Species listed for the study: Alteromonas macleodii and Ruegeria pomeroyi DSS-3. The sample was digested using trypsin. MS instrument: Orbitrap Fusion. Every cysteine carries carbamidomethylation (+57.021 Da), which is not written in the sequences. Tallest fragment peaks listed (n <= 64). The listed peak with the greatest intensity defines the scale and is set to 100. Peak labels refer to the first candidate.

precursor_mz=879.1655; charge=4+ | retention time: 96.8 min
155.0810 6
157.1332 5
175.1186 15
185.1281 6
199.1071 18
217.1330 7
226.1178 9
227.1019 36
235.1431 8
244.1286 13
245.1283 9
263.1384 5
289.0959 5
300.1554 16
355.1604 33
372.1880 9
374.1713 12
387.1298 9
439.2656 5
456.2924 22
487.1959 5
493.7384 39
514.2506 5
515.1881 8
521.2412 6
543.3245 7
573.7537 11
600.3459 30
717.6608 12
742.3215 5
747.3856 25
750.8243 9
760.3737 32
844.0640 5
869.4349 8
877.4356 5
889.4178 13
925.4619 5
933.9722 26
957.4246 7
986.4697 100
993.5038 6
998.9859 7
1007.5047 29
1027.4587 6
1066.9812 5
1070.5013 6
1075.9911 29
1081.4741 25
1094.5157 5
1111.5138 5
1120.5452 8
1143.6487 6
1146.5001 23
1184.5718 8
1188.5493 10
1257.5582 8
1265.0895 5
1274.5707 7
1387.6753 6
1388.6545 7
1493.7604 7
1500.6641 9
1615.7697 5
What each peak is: 175.1186 is y1+, 456.2924 is y4+, 543.3245 is y5+, 600.3459 is y6+, 760.3737 is y7+, 889.4178 is y8+, 986.4697 is y9+, 493.7384 is y9++, 1146.5001 is y10+, 573.7537 is y10++, 1274.5707 is y11+, 1500.6641 is y13+, 750.8243 is y13++, 185.1281 is b2+, 300.1554 is b3+, 514.2506 is b5+, 1493.7604 is b14+, 747.3856 is b14++, 933.9722 is b17++, 1007.5047 is b18++, 1120.5452 is b20++, 1184.5718 is b21++, 439.2656 is y4-NH3+, 742.3215 is y13-NH3++, 925.4619 is b17-NH3++, 998.9859 is b18-NH3++, 157.1332 is a2+, 199.1071 is PE-CO internal, 217.1330 is PF-CO internal, 227.1019 is PE internal, 245.1283 is PF internal, 289.0959 is QC internal, 355.1604 is PEQ internal, 374.1713 is PFE internal, 387.1298 is CPE internal, 515.1881 is PEQC internal, 521.2412 is PFEF internal
ID: IADVDLNKRPEGANPFEFPEQCPECGSPAIR - firm, 99%
Modified residues: only the fixed ones
Intensity explained: 73%
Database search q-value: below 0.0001
Protein match: DNA ligase (ligA, Q5LST6)
Stretches of unproven order: I1-A2, V4-D5, L6-N14, P15-E17, P19-E20, P28-I30